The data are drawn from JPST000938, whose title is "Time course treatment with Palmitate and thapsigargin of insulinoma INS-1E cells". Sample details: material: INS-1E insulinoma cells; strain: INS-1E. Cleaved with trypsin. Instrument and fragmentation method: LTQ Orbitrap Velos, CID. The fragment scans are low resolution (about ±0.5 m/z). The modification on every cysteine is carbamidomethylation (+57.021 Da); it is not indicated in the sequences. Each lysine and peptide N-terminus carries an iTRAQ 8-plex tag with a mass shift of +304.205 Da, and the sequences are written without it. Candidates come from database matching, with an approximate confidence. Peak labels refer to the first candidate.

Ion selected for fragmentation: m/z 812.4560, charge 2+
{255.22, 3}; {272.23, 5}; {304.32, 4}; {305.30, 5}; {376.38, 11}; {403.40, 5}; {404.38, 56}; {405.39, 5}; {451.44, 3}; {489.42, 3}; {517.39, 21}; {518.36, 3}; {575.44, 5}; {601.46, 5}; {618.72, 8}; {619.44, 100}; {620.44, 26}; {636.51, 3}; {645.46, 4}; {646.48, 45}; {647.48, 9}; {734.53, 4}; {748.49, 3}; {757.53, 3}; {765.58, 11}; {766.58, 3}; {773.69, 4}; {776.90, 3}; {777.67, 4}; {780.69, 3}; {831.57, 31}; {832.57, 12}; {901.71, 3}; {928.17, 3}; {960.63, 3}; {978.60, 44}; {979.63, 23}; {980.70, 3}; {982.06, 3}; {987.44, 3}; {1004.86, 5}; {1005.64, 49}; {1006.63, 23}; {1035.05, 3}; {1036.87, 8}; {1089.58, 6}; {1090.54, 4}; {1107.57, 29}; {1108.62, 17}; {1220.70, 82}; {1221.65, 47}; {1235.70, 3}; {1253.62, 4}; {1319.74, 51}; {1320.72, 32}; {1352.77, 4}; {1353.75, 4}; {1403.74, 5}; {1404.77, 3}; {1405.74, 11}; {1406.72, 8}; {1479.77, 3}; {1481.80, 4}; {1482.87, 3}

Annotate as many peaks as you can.
y2-NH3: 255.22
y2: 272.23
a1: 376.38
b1: 404.38
b1 13C: 405.39
a2: 489.42
b2: 517.39
b2 13C: 518.36
y5-H2O: 601.46
y5: 619.44
y5 13C: 620.44
b3: 646.48
b3 13C: 647.48
y6: 734.53
a4: 765.58
y7: 831.57
y7 13C: 832.57
y8-H2O: 960.63
y8: 978.60
y8 13C: 979.63
b6: 1005.64
b6 13C: 1006.63
y9-H2O: 1089.58
y9: 1107.57
y9 13C: 1108.62
y10: 1220.70
y10 13C: 1221.65
b8-H2O: 1235.70
b8: 1253.62
b9: 1352.77
b9 13C: 1353.75

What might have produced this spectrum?
VLEFPDFTVPR
How sure: 0.99